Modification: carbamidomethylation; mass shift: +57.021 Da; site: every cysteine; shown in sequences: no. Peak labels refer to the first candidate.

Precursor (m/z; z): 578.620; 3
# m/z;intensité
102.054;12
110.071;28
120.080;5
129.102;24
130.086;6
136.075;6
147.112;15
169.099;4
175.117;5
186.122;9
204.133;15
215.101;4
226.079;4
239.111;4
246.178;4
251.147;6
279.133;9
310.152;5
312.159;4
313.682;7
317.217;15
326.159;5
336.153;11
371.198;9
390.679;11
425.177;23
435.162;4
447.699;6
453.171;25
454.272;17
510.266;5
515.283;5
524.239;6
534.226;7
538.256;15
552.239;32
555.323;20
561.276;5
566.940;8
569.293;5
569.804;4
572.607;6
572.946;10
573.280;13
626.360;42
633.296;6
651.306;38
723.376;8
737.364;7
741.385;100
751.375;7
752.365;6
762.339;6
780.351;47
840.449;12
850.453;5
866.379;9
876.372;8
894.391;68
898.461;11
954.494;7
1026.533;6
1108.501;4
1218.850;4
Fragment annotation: {"147.112": "y1", "204.133": "y2", "317.217": "y3", "454.272": "y4", "555.323": "y5", "626.360": "y6", "313.682": "y6^2", "741.385": "y7", "371.198": "y7^2", "840.449": "y8", "954.494": "y9", "453.171": "b4", "552.239": "b5", "651.306": "b6", "326.159": "b6^2", "780.351": "b7", "390.679": "b7^2", "894.391": "b8", "447.699": "b8^2", "129.102": "y1-18", "130.086": "y1-17", "186.122": "y2-18", "723.376": "y7-18", "435.162": "b4-18", "534.226": "b5-18", "633.296": "b6-18", "762.339": "b7-18", "876.372": "b8-18", "425.177": "a4", "572.946": "parent-17^3", "215.101": "int. VD", "239.111": "int. TH", "251.147": "int. HI", "310.152": "int. ATH", "102.054": "imm(E)", "110.071": "imm(H)", "573.280": "parent-17^3+i"}
Possible identities:
1. (+42.01)-DGTHVVENVDATHIGK (very high, 99%)
Chemical formula: C73H116N22O27 | Share of listed intensity explained: 80% | From protein: Coagulation factor XIII A chain (F13A1, P00488) | Protein positions: 448-463 | Species: Homo sapiens

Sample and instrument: Origin (species): Homo sapiens. The proteins had been digested by trypsin. Fragment ions were generated by HCD.